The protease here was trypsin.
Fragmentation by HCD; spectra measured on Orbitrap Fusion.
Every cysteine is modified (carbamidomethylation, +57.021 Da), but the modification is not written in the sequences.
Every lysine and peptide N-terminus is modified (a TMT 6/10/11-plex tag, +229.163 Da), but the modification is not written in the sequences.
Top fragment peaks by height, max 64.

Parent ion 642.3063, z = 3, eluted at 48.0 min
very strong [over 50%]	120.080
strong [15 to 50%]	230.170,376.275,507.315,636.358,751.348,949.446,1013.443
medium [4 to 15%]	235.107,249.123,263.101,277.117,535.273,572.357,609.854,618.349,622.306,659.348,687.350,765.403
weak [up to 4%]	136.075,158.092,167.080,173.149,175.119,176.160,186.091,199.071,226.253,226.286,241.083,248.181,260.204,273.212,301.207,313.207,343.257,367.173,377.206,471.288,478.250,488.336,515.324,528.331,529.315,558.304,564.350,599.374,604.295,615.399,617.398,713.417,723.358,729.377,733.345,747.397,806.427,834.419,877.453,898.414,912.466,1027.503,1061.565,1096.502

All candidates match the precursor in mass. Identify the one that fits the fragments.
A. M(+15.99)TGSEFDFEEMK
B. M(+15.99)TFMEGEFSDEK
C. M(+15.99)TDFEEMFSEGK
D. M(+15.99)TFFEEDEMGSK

Choice A (M(+15.99)TGSEFDFEEMK). Matched b and y fragment ions: 13 for A, 3 for B, 3 for C and 3 for D.

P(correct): 99%
Peak identities: 376.28 is y1; 507.32 is y2; 636.36 is y3; 765.40 is y4; 912.47 is y5; 1027.50 is y6; 377.21 is b1; 478.25 is b2; 535.27 is b3; 622.31 is b4; 751.35 is b5; 898.41 is b6; 1013.44 is b7; 618.35 is y3-H2O; 747.40 is y4-H2O; 558.30 is b4-CH4SO; 604.30 is b4-H2O; 687.35 is b5-CH4SO; 733.35 is b5-H2O; 834.42 is b6-CH4SO; 949.45 is b7-CH4SO; 723.36 is a5; 235.11 is FD-CO internal; 249.12 is EF-CO internal; 263.10 is FD internal; 277.12 is EF internal; 120.08 is imm F; 230.17 is tag ion